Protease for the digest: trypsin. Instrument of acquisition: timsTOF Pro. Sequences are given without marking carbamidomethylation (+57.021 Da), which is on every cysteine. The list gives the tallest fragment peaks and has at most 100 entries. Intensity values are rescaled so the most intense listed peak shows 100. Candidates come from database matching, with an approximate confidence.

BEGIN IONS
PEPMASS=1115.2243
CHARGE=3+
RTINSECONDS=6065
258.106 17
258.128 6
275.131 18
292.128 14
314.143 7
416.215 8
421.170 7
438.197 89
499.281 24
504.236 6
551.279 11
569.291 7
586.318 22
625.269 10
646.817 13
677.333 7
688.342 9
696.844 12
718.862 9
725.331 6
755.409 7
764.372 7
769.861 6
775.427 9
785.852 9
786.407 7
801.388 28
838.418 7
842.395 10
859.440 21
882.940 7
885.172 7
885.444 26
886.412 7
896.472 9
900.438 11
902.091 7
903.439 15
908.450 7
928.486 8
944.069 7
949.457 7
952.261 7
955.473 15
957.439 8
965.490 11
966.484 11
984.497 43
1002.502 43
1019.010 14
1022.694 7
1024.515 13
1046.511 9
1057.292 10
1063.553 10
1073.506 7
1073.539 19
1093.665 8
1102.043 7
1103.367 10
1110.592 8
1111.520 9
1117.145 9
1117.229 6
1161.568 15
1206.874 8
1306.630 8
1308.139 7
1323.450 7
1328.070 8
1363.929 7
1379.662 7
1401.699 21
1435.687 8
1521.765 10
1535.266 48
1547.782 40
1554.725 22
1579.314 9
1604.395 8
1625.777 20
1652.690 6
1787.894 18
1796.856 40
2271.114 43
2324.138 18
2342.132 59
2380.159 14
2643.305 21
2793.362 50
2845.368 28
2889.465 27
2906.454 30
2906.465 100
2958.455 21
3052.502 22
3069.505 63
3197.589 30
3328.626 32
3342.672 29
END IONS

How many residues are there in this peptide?
Peptide length = 30 residues.

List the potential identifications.
ATNVLSDTTVAAM(ox)TYAGILQDQVYHILYQQ (firm)

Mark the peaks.
258.11	y2-NH3
275.13	y2
292.13	int YQ
421.17	y3-NH3
438.20	y3
499.28	b5
551.28	y4
569.29	b6-NH3
586.32	b6
859.44	y14²⁺
885.44	b9-H2O
886.41	b9-NH3
903.44	b9
984.50	b10-H2O
1002.50	b10
1046.51	y8-NH3
1063.55	y8
1073.54	b11
1306.63	y10
1379.66	y24²⁺
1535.27	b28²⁺
1547.78	y12
1796.86	b18
2271.11	y19
2324.14	y20-H2O
2342.13	y20
2380.16	b23
2643.31	y23
2793.36	b26
2845.37	y25
2889.47	b27-NH3
2906.47	b27
2958.46	y26
3052.50	b28-NH3
3069.51	b28
3197.59	b29

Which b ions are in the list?
b5, b6, b9, b10, b11, b18, b23, b26, b27, b28 and b29.

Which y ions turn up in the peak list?
y2, y3, y4, y8, y10, y12, y14, y19, y20, y23, y24, y25 and y26.

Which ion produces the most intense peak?
Peak at m/z 2906.465, assigned b27: the first 27 residues (ATNVLSDTTVAAMTYAGILQDQVYHIL), charge 1+.